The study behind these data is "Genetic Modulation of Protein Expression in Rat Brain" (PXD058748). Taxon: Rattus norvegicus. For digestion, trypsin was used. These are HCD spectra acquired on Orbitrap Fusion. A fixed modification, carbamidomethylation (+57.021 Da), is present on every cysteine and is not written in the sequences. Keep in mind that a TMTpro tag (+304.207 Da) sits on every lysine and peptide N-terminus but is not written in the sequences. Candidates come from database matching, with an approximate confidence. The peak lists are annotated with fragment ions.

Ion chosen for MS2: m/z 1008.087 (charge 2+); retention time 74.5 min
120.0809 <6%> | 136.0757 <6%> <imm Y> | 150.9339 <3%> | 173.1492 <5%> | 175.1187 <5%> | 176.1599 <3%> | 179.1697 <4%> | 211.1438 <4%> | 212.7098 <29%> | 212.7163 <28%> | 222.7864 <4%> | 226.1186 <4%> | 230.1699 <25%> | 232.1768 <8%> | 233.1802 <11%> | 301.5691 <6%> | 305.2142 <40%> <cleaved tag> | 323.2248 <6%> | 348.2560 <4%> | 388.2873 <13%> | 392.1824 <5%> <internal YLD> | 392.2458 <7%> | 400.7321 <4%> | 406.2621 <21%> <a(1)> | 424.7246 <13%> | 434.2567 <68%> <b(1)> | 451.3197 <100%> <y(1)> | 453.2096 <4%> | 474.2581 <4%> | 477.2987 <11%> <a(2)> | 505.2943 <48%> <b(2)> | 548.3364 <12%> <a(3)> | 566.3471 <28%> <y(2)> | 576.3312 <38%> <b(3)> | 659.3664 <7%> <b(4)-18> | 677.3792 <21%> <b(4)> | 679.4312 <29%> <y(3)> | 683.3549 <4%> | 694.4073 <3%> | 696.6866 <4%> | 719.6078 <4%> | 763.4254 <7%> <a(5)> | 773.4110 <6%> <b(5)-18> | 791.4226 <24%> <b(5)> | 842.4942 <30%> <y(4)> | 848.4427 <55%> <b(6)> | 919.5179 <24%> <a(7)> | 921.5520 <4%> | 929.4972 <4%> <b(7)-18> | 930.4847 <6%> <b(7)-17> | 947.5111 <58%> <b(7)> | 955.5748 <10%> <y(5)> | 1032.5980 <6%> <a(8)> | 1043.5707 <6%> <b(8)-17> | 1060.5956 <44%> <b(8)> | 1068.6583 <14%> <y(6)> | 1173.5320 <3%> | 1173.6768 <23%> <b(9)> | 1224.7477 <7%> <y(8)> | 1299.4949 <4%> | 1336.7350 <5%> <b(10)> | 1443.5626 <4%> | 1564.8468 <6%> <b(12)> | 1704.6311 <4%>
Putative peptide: EAATNGVLLYLDK
Conf.: very high
Close rivals: none
Formula: C79[13C]14H153N17[15N]4O27 | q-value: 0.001 | Source protein: Similar to cerebellin 4 (Cbln4, A6KKW1) | Order not shown by the fragments: none